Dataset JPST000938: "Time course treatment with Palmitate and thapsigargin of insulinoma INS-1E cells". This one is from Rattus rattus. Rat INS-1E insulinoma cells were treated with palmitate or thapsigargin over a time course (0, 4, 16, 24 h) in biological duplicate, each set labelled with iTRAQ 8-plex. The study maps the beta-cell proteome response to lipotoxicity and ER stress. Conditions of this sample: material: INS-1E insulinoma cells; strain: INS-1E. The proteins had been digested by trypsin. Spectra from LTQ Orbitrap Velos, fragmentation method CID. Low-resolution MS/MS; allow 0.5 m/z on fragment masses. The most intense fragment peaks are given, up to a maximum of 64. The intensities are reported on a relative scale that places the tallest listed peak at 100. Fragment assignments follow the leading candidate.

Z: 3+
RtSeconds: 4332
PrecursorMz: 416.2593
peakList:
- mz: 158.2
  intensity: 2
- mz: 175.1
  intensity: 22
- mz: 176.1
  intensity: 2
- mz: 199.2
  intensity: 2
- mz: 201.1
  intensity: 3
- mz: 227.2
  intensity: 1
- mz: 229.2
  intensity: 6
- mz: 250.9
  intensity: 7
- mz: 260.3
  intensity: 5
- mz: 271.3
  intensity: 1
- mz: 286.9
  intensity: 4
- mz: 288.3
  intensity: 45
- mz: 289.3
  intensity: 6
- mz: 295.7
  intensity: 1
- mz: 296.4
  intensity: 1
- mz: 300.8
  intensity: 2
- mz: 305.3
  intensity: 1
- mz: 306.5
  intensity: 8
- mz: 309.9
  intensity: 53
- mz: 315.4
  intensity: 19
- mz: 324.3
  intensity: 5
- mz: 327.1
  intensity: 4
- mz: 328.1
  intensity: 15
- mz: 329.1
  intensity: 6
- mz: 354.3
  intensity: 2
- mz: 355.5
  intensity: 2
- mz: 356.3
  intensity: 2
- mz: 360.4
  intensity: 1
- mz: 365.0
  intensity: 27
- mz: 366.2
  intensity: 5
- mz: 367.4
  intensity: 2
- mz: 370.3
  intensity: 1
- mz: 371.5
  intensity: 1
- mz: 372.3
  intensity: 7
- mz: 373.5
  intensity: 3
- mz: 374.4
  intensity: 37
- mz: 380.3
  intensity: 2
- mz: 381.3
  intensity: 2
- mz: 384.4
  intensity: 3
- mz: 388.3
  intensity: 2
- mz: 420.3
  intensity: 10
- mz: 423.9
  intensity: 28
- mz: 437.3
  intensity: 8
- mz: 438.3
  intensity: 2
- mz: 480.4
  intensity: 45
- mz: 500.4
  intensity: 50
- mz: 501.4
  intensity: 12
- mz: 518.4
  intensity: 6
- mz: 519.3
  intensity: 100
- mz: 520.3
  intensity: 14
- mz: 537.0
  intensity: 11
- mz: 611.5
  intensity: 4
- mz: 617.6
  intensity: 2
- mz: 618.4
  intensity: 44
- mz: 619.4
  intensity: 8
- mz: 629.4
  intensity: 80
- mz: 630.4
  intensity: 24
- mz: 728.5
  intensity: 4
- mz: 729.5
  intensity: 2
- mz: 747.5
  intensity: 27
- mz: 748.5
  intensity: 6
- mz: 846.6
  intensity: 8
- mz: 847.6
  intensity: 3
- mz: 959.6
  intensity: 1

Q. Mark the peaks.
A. y1 = 175.1; y2 = 288.3; y3++ = 201.1; y4 = 500.4; y4++ = 250.9; y5 = 629.4; y5++ = 315.4; y6 = 728.5; y6++ = 365.0; b1 = 420.3; b2 = 519.3; b3 = 618.4; b3++ = 309.9; b4 = 747.5; b4++ = 374.4; b5 = 846.6; b5++ = 423.9; b6++ = 480.4; b7++ = 537.0; y4 iso1 = 501.4; b2 iso1 = 520.3; b3 iso1 = 619.4; y5 iso1 = 630.4; y6 iso1 = 729.5; b4 iso1 = 748.5; b5 iso1 = 847.6

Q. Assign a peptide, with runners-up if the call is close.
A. [iTRAQ8plex]-DVVEVLLR
Chance of being right: 0.99
Other possibilities: none

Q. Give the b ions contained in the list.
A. b1, b2, b3, b4, b5, b6 and b7.